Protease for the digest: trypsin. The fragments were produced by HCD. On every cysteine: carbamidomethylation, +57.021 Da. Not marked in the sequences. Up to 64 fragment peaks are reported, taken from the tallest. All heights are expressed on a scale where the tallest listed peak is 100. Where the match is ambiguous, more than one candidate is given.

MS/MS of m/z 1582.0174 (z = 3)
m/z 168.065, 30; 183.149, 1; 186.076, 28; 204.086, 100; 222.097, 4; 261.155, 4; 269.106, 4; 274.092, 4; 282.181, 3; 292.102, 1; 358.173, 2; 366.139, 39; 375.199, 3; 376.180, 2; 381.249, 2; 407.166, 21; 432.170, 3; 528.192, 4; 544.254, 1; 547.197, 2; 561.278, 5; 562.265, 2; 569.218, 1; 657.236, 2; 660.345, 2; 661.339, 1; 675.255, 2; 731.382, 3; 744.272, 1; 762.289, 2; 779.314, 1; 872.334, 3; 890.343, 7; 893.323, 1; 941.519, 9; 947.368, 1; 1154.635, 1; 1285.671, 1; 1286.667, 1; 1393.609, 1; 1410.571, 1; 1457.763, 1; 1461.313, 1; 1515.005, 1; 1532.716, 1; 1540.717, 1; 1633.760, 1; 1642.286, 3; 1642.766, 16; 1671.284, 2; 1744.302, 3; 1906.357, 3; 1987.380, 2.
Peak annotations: -
Top hit: no confident match
Measured neutral mass: 4743.030 Da